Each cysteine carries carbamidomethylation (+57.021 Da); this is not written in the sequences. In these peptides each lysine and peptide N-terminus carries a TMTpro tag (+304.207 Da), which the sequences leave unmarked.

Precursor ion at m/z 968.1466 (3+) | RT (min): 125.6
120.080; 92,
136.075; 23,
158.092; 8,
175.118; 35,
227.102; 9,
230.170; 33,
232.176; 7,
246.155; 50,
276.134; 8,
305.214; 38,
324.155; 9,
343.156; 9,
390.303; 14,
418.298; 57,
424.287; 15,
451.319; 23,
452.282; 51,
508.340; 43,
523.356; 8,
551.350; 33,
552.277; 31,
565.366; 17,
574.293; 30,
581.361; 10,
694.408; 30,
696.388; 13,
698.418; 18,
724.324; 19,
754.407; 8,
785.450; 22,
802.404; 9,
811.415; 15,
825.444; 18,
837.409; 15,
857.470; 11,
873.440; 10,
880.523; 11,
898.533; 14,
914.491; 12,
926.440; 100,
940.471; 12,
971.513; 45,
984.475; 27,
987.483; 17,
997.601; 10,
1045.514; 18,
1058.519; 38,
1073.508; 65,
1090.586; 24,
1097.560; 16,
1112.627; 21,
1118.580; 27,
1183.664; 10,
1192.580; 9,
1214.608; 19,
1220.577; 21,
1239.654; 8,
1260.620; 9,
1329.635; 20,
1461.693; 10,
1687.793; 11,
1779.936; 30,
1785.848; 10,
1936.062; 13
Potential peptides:
1. LFEYGGFPPESNYLFLGDYVDR 99%
Modifications: only the fixed ones; Precursor mass error: -0.2 ppm; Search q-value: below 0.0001; Order not fixed by the main ion series: P9-E10, S11-N12, G17-D18, Y19-D21
Fragment assignments:
- 120.08: imm. F
- 136.08: imm. Y
- 158.09: y1-NH3
- 175.12: y1
- 305.21: tag ion
- 324.16: PPE internal
- 390.30: a1
- 418.30: b1
- 552.28: y4
- 565.37: b2
- 694.41: b3
- 724.32: y6
- 837.41: y7
- 857.47: b4
- 914.49: b5
- 971.51: b6
- 984.48: y8
- 1090.59: a7
- 1097.56: y9
- 1118.58: b7
- 1260.62: y10
- 1461.69: y12
- 1687.79: y14

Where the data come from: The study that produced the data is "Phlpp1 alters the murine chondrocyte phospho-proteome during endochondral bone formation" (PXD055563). Material from Mus musculus was analysed. Experimental condition: material: chondrocytes; extract: total protein (unenriched); fraction: 09. Digestion was done with trypsin. Spectra were acquired on Orbitrap Fusion Lumos.